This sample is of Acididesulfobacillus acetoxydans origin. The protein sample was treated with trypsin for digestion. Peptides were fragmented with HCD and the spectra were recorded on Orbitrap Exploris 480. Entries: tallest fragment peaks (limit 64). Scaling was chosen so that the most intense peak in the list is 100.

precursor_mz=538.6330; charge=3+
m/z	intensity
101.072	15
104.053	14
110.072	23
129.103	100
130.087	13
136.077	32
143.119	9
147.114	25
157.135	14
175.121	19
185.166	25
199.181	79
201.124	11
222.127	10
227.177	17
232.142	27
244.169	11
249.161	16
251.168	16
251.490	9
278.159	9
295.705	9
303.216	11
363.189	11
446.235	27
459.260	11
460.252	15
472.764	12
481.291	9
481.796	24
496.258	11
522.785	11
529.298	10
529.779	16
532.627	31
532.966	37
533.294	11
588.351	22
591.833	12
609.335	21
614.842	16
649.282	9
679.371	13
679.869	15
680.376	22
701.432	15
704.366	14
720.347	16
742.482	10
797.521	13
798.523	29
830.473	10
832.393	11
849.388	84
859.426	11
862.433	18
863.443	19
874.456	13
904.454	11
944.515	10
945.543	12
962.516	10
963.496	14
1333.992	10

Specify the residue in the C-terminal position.
R, arginine.

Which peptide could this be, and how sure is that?
QKEALGLGHAIYSAR, probability 0.99

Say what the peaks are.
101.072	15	a1
104.053	14	?
110.072	23	immonium H
129.103	100	?
130.087	13	?
136.077	32	immonium Y
143.119	9	?
147.114	25	?
157.135	14	?
175.121	19	y1
185.166	25	?
199.181	79	?
201.124	11	?
222.127	10	?
227.177	17	?
232.142	27	?
244.169	11	?
249.161	16	?
251.168	16	?
251.490	9	?
278.159	9	?
295.705	9	?
303.216	11	?
363.189	11	?
446.235	27	?
459.260	11	?
460.252	15	?
472.764	12	?
481.291	9	?
481.796	24	?
496.258	11	y4
522.785	11	y10^2
529.298	10	?
529.779	16	?
532.627	31	precursor-18^3
532.966	37	precursor-18^3 M+1
533.294	11	?
588.351	22	?
591.833	12	?
609.335	21	y5
614.842	16	y12^2
649.282	9	?
679.371	13	y13^2
679.869	15	y13^2 M+1
680.376	22	y6
701.432	15	?
704.366	14	?
720.347	16	?
742.482	10	?
797.521	13	?
798.523	29	?
830.473	10	?
832.393	11	?
849.388	84	?
859.426	11	?
862.433	18	?
863.443	19	?
874.456	13	y8
904.454	11	?
944.515	10	?
945.543	12	?
962.516	10	?
963.496	14	?
1333.992	10	?

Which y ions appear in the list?
y1, y4, y5, y6, y8, y10, y12 and y13.

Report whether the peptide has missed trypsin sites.
After K2; 1 in total.